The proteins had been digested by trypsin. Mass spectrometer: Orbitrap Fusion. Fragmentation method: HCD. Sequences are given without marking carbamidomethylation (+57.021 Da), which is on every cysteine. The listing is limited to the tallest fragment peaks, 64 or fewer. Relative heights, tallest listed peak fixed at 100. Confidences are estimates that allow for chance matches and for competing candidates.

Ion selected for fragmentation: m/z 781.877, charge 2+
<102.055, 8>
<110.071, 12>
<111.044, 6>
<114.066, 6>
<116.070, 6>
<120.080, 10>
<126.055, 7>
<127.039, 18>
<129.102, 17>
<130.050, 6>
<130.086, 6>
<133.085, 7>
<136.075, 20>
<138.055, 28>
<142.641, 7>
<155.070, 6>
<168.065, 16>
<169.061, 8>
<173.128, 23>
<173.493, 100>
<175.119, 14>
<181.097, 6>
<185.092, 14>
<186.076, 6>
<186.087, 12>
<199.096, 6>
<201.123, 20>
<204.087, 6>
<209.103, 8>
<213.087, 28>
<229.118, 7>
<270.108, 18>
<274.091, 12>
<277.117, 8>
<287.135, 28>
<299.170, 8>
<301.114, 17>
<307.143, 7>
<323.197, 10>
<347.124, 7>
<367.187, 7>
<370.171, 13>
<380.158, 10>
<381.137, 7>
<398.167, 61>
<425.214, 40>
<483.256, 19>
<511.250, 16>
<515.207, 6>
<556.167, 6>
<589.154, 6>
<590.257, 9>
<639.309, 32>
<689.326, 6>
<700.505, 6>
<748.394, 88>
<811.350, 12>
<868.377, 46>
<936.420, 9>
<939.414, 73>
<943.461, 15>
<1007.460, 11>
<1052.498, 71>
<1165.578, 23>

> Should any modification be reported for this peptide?
No reportable modification.

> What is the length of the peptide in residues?
A total of 15 residues.

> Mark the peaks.
175.119 is y1+; 425.214 is y3+; 639.309 is y5+; 811.350 is y7+; 868.377 is y8+; 939.414 is y9+; 1052.498 is y10+; 1165.578 is y11+; 213.087 is b2+; 270.108 is b3+; 398.167 is b4+; 511.250 is b5+; 380.158 is b4-H2O+; 381.137 is b4-NH3+; 185.092 is a2+; 370.171 is a4+; 483.256 is a5+; 186.087 is int GQ; 299.170 is int GQI; 301.114 is int DGQ; 136.075 is imm(Y)

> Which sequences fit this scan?
PDGQILAGGDVDYSR (99%)

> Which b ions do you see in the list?
b2, b3, b4 and b5.

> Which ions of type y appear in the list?
y1, y3, y5, y7, y8, y9, y10 and y11.

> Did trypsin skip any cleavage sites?
No.